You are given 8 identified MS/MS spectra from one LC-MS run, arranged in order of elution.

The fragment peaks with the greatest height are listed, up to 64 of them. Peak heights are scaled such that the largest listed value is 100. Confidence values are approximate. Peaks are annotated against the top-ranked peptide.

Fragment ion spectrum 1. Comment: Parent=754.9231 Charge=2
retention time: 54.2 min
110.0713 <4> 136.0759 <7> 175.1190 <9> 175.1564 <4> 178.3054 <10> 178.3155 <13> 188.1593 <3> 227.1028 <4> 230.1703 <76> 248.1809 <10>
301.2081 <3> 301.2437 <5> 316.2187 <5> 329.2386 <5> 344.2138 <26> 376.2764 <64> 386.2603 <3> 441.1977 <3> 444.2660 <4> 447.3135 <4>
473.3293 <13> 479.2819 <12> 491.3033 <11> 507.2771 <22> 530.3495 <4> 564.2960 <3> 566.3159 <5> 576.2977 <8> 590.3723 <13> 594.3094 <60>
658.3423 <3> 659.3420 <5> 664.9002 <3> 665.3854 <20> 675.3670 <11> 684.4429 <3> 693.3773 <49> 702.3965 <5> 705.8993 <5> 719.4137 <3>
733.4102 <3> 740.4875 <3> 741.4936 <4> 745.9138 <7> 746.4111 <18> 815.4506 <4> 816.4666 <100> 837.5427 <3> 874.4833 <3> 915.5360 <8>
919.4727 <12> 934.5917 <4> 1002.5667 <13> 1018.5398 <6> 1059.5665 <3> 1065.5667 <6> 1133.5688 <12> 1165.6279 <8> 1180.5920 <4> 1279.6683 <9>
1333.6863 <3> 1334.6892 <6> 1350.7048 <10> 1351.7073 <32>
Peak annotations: 376.2764 [y_1]; 491.3033 [y_2]; 590.3723 [y_3]; 719.4137 [y_4]; 816.4666 [y_5]; 915.5360 [y_6]; 1002.5667 [y_7]; 1165.6279 [y_8]; 344.2138 [b_1]; 507.2771 [b_2]; 594.3094 [b_3]; 693.3773 [b_4]; 919.4727 [b_6]; 1018.5398 [b_7]; 1133.5688 [b_8]; 576.2977 [b_3-H2O]; 675.3670 [b_4-H2O]; 316.2187 [a_1]; 479.2819 [a_2]; 566.3159 [a_3]; 665.3854 [a_4]; 745.9138 [p-H2O(2+)]; 746.4111 [p-NH3(2+)]; 227.1028 [internal-PE]; 441.1977 [internal-PEVD]; 136.0759 [imm. Y]; 230.1703 [whole tag]
Potential peptides: {"[TMT6plex]-NYSVPEVDK[TMT6plex]": 0.99}
Molecular formula: C62[13C]8H111N13[15N]2O21 | Theoretical neutral mass: 1507.8288 Da | Intensity explained: 73% | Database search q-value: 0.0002

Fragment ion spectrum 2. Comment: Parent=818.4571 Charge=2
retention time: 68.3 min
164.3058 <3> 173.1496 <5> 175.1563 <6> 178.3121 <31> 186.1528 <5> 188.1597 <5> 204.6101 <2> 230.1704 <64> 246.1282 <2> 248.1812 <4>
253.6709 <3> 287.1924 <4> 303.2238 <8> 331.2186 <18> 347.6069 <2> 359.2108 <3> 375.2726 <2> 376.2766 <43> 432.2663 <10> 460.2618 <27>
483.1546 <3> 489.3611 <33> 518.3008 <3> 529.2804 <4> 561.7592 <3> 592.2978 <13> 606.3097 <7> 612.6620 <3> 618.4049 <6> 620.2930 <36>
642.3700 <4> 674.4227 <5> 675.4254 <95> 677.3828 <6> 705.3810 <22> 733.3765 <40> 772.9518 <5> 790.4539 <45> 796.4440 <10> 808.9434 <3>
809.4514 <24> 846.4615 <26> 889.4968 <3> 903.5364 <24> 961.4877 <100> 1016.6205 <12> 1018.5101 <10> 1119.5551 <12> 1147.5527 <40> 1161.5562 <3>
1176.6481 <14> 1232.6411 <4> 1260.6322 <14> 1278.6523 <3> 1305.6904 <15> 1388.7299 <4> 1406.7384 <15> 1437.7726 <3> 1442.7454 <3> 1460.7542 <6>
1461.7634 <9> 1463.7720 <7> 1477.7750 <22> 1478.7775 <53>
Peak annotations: 376.2766 [y_1]; 489.3611 [y_2]; 618.4049 [y_3]; 675.4254 [y_4]; 790.4539 [y_5]; 903.5364 [y_6]; 1016.6205 [y_7]; 1176.6481 [y_8]; 1305.6904 [y_9]; 331.2186 [b_1]; 460.2618 [b_2]; 620.2930 [b_3]; 733.3765 [b_4]; 846.4615 [b_5]; 961.4877 [b_6]; 1018.5101 [b_7]; 1147.5527 [b_8]; 1260.6322 [b_9]; 303.2238 [a_1]; 432.2663 [a_2]; 592.2978 [a_3]; 705.3810 [a_4]; 1119.5551 [a_8]; 1232.6411 [a_9]; 809.4514 [p-H2O(2+)]; 230.1704 [whole tag]
Potential peptides: {"[TMT6plex]-TEC[Carbamidomethyl]LIDGELK[TMT6plex]": 0.99}
Molecular formula: C65[13C]8H124N14[15N]2O23S | Theoretical neutral mass: 1634.8955 Da | Intensity explained: 74% | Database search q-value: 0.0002

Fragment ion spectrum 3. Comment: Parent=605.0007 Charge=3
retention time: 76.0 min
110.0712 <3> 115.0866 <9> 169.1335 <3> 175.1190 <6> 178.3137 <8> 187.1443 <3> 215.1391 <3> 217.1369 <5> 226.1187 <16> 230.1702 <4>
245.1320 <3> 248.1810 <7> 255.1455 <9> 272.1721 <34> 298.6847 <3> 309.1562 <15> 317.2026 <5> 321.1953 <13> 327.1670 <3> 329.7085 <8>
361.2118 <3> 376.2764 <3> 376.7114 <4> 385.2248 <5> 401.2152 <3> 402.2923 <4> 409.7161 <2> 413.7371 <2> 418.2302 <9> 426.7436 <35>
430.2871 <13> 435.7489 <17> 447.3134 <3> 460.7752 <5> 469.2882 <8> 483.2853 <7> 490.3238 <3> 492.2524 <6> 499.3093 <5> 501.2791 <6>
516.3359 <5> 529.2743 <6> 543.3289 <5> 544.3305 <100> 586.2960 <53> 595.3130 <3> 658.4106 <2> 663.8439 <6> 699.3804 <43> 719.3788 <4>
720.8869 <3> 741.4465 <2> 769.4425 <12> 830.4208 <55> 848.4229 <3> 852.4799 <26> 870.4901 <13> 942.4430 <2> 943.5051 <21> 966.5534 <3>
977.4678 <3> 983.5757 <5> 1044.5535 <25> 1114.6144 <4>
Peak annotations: 175.1190 [y_1]; 272.1721 [y_2]; 401.2152 [y_3]; 529.2743 [y_4]; 586.2960 [y_5]; 699.3804 [y_6]; 830.4208 [y_7]; 943.5051 [y_8]; 1044.5535 [y_9]; 317.2026 [b_1]; 430.2871 [b_2]; 544.3305 [b_3]; 769.4425 [b_5]; 870.4901 [b_6]; 983.5757 [b_7]; 1114.6144 [b_8]; 255.1455 [y_2-NH3]; 852.4799 [b_6-H2O]; 966.5534 [b_7-NH3]; 402.2923 [a_2]; 516.3359 [a_3]; 741.4465 [a_5]; 187.1443 [internal-TI-CO]; 215.1391 [internal-TI]; 217.1369 [internal-IM-CO]; 226.1187 [internal-PQ]; 245.1320 [internal-IM]; 309.1562 [internal-PQT-H2O]; 327.1670 [internal-PQT]; 230.1702 [whole tag]
Potential peptides: {"[TMT6plex]-SINPQTIMLGQEPR": 0.99}
Molecular formula: C75[13C]4H134N21[15N]O24S | Theoretical neutral mass: 1811.9767 Da | Intensity explained: 71% | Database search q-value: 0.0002

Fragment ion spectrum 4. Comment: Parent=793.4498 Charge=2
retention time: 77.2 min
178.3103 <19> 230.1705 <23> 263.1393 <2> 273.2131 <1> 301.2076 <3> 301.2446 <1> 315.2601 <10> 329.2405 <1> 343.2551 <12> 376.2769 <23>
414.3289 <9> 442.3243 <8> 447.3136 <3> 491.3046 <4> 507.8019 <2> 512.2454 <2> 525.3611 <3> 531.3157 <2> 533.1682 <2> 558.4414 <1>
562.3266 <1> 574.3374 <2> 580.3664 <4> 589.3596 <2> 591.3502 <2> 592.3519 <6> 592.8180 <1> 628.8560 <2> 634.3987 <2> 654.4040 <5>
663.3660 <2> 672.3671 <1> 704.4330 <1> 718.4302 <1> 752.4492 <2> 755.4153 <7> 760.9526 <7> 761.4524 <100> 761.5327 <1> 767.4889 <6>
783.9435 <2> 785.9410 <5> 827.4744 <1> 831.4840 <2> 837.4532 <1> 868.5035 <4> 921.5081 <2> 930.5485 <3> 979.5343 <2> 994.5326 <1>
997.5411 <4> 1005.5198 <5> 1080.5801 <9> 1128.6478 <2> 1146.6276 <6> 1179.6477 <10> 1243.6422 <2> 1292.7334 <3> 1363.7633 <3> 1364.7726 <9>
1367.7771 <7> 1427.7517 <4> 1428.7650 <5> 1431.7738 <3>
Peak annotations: 376.2769 [y_1]; 491.3046 [y_2]; 592.3519 [y_3]; 755.4153 [y_4]; 868.5035 [y_5]; 997.5411 [y_6]; 1243.6422 [y_8]; 343.2551 [b_1]; 442.3243 [b_2]; 589.3596 [b_3]; 831.4840 [b_5]; 574.3374 [y_3-H2O]; 979.5343 [y_6-H2O]; 1080.5801 [y_7-CH4SO]; 1179.6477 [y_8-CH4SO]; 525.3611 [b_3-CH4SO]; 654.4040 [b_4-CH4SO]; 767.4889 [b_5-CH4SO]; 930.5485 [b_6-CH4SO]; 1146.6276 [b_8-CH4SO]; 315.2601 [a_1]; 414.3289 [a_2]; 761.4524 [p-CH4SO(2+)]; 230.1705 [whole tag]
Potential peptides: {"[TMT6plex]-IVM[Oxidation]ELYTDK[TMT6plex]": 0.99}
Molecular formula: C66[13C]8H122N12[15N]2O21S | Theoretical neutral mass: 1584.8839 Da | Intensity explained: 68% | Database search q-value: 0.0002

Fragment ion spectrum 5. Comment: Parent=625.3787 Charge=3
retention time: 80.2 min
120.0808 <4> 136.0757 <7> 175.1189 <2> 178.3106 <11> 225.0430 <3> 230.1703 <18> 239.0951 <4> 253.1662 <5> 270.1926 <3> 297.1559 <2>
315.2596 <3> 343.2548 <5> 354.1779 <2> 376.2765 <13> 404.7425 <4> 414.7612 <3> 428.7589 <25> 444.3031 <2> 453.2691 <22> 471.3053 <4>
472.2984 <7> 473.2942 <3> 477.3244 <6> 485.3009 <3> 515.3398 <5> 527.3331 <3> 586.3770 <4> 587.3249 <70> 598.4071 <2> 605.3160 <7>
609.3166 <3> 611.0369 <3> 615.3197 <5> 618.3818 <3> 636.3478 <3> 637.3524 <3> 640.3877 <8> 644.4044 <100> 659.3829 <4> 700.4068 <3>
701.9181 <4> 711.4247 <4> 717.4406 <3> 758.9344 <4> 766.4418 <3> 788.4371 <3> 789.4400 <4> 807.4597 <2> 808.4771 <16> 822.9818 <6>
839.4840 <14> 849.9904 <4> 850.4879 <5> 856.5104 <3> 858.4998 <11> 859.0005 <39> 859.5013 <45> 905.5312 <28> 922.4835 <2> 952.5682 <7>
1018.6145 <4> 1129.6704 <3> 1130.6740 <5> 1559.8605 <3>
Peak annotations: 376.2765 [y_1]; 477.3244 [y_2]; 640.3877 [y_3]; 711.4247 [y_4]; 808.4771 [y_5]; 404.7425 [y_5(2+)]; 905.5312 [y_6]; 453.2691 [y_6(2+)]; 1018.6145 [y_7]; 644.4044 [y_9(2+)]; 701.9181 [y_10(2+)]; 766.4418 [y_11(2+)]; 343.2548 [b_1]; 472.2984 [b_2]; 587.3249 [b_3]; 700.4068 [b_4]; 856.5104 [b_5]; 428.7589 [b_5(2+)]; 485.3009 [b_6(2+)]; 839.4840 [b_5-NH3]; 952.5682 [b_6-NH3]; 315.2596 [a_1]; 444.3031 [a_2]; 270.1926 [internal-LR]; 136.0757 [imm. Y]; 230.1703 [whole tag]
Potential peptides: {"[TMT6plex]-LEDLRIPPAYTK[TMT6plex]": 0.99}
Molecular formula: C81[13C]8H146N18[15N]2O23 | Theoretical neutral mass: 1873.1079 Da | Intensity explained: 63% | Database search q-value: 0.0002

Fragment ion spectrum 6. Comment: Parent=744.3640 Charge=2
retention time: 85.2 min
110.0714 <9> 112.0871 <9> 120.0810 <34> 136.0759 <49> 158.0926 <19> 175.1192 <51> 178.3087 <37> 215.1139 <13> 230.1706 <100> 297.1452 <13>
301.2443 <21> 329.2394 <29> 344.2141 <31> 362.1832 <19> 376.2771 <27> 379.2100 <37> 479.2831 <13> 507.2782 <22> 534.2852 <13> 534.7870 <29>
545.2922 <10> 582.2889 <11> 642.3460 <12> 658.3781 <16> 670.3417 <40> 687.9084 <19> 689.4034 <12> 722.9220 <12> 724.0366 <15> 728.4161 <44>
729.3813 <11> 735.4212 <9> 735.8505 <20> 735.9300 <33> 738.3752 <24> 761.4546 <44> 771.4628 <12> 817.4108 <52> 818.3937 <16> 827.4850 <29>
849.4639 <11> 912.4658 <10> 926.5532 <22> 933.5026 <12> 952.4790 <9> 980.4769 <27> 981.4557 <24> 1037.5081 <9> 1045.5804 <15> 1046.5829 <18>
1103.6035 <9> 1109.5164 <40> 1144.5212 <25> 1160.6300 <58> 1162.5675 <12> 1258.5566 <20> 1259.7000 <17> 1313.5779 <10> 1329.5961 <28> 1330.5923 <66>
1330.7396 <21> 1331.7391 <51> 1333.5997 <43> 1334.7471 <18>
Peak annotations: 175.1192 [y_1]; 379.2100 [y_3]; 818.3937 [y_6]; 981.4557 [y_7]; 1144.5212 [y_8]; 344.2141 [b_1]; 507.2782 [b_2]; 670.3417 [b_3]; 817.4108 [b_4]; 980.4769 [b_5]; 1109.5164 [b_6]; 158.0926 [y_1-NH3]; 215.1139 [y_2-NH3]; 362.1832 [y_3-NH3]; 479.2831 [a_2]; 642.3460 [a_3]; 952.4790 [a_5]; 735.8505 [p-NH3(2+)]; 112.0871 [imm. R-NH3]; 120.0810 [imm. F]; 136.0759 [imm. Y]; 230.1706 [whole tag]
Potential peptides: {"[TMT6plex]-NYYFYEFGR": 0.99}
Molecular formula: C70[13C]4H95N14[15N]O18 | Theoretical neutral mass: 1486.7084 Da | Intensity explained: 42% | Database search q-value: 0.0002
Looks chimeric with: [TMT6plex]-VGGLGDVVTSLSR, 2+, precursor 744.93. Ions: 728.4161 [b_6]; 761.4546 [y_7]; 827.4850 [b_7]; 926.5532 [b_8]; 933.5026 [y_9]; 1046.5829 [y_10]; 1103.6035 [y_11]; 1160.6300 [y_12]

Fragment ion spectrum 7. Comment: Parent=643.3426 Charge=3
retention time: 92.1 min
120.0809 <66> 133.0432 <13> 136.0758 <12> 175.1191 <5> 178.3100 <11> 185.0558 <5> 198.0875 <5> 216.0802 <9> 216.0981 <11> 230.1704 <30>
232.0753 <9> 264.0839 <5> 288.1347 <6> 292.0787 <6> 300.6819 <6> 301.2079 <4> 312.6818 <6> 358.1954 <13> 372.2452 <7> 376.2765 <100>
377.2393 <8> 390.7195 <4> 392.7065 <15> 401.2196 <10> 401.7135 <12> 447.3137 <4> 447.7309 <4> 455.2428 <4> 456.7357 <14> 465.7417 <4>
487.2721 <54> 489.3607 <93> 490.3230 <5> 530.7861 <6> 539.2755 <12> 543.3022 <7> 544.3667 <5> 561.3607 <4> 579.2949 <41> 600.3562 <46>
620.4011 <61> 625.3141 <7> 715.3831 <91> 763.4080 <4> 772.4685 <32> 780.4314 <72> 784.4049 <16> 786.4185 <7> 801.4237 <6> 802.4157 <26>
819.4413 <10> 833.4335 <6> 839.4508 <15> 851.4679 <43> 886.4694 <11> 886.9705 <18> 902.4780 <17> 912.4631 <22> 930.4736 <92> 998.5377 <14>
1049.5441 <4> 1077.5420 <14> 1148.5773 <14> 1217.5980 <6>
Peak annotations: 376.2765 [y_1]; 489.3607 [y_2]; 620.4011 [y_3]; 780.4314 [y_4]; 390.7195 [y_4(2+)]; 851.4679 [y_5]; 998.5377 [y_6]; 301.2079 [b_1]; 372.2452 [b_2]; 487.2721 [b_3]; 600.3562 [b_4]; 715.3831 [b_5]; 802.4157 [b_6]; 930.4736 [b_7]; 1077.5420 [b_8]; 1148.5773 [b_9]; 763.4080 [y_4-NH3]; 784.4049 [b_6-H2O]; 912.4631 [b_7-H2O]; 902.4780 [a_7]; 1049.5441 [a_8]; 198.0875 [internal-SQ-H2O]; 216.0981 [internal-SQ]; 232.0753 [internal-AC[Carbamidomethyl]]; 264.0839 [internal-C[Carbamidomethyl]M-CO]; 292.0787 [internal-C[Carbamidomethyl]M]; 120.0809 [imm. F]; 133.0432 [imm. C(cam)]; 230.1704 [whole tag]
Potential peptides: {"[TMT6plex]-AADLDSQFAC[Carbamidomethyl]MLK[TMT6plex]": 0.99}
Molecular formula: C78[13C]8H140N18[15N]2O25S2 | Theoretical neutral mass: 1926.9949 Da | Intensity explained: 73% | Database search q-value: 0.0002

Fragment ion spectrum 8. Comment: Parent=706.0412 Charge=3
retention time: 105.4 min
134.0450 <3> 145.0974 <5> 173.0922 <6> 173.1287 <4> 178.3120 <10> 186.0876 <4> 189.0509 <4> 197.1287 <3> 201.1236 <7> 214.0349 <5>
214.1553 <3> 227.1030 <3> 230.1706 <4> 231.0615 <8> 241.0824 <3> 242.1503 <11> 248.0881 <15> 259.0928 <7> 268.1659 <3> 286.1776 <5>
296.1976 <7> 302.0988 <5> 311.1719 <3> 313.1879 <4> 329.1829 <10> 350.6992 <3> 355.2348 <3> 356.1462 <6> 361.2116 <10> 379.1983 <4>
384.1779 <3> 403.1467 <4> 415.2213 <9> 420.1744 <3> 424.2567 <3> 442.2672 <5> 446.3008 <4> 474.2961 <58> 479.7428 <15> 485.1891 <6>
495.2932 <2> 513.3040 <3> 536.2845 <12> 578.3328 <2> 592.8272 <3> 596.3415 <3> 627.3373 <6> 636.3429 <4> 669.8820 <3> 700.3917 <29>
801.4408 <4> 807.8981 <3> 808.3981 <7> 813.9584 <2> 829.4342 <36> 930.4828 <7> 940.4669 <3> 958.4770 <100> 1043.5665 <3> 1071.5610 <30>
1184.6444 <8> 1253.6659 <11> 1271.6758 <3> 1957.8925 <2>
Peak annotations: 134.0450 [y_1]; 248.0881 [y_2]; 420.1744 [y_4]; 361.2116 [b_1]; 474.2961 [b_2]; 700.3917 [b_4]; 829.4342 [b_5]; 958.4770 [b_6]; 1071.5610 [b_7]; 1184.6444 [b_8]; 1271.6758 [b_9]; 231.0615 [y_2-NH3]; 302.0988 [y_3-NH3]; 403.1467 [y_4-NH3]; 940.4669 [b_6-H2O]; 1253.6659 [b_9-H2O]; 446.3008 [a_2]; 801.4408 [a_5]; 930.4828 [a_6]; 1043.5665 [a_7]; 145.0974 [internal-AT-CO]; 173.0922 [internal-AT]; 173.1287 [internal-LS-CO]; 186.0876 [internal-AN]; 201.1236 [internal-LS]; 214.1553 [internal-LQ-CO]; 227.1030 [internal-PE]; 241.0824 [internal-EE-H2O]; 242.1503 [internal-LQ]; 259.0928 [internal-EE]; 268.1659 [internal-LAT-H2O]; 286.1776 [internal-LAT]; 311.1719 [internal-SLQ-H2O]; 313.1879 [internal-QLA]; 329.1829 [internal-SLQ]; 355.2348 [internal-LQL]; 356.1462 [internal-PEE]; 442.2672 [internal-LSLQ]; 485.1891 [internal-PEEE]; 230.1706 [whole tag]
Potential peptides: {"[TMT6plex]-MIPEEELLSLQLATAND": 0.99}
Molecular formula: C89[13C]4H155N20[15N]O32S | Theoretical neutral mass: 2115.0972 Da | Intensity explained: 79% | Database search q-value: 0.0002

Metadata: Sampled organism(s): Arabidopsis thaliana. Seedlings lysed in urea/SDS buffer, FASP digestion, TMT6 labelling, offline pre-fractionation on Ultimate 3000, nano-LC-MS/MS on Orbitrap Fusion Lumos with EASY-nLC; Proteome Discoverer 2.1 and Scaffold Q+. Sample conditions: strain: Col-4; material: seedlings; genotype: wild type; medium: half-strength Murashige and Skoog, 1% sucrose, agar; fraction: 5. Cleaved with trypsin. Precursors were fragmented using HCD; instrument: Orbitrap Fusion Lumos.